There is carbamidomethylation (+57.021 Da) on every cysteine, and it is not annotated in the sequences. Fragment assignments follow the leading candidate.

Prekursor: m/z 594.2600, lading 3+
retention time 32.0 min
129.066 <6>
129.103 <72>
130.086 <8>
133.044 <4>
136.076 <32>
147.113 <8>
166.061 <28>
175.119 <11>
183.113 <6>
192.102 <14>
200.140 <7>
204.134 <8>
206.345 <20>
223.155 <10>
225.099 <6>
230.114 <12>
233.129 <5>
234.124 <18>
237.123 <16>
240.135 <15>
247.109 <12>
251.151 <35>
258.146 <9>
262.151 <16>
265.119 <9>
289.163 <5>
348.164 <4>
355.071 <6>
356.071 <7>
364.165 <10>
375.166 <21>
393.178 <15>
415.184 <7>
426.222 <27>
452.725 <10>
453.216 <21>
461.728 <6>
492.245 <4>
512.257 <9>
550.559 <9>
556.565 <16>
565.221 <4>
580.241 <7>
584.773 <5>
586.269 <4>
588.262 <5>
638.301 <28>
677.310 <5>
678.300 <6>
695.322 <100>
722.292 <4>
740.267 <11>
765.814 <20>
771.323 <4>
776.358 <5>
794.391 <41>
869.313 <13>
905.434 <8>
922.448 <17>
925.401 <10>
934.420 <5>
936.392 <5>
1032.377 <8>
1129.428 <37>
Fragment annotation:
m/z 147.113: y1
m/z 204.134: y2
m/z 364.165: y3
m/z 247.109: y4^2+
m/z 580.241: y5
m/z 740.267: y6
m/z 869.313: y7
m/z 1032.377: y8
m/z 1129.428: y9
m/z 565.221: y9^2+
m/z 722.292: y12^2+
m/z 765.814: y13^2+
m/z 556.565: y14^3+
m/z 251.151: b2
m/z 129.103: y1-H2O
m/z 130.086: y1-NH3
m/z 223.155: a2
m/z 133.044: imm(C(cam))
m/z 136.076: imm(Y)
Possible identities: {"IHSGEKPYECSECGK": "98%"}
Mods: only the fixed ones | Elemental formula: C73H113N21O27S2 | Theoretical neutral mass: 1779.7556 Da | Matched intensity: 35% | Backbone bonds with an ion: 12 of 14 | Residues the ladder does not order: G4-K6

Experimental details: Sample organism: Homo sapiens. Digestion was done with trypsin. Fragmentation used: HCD.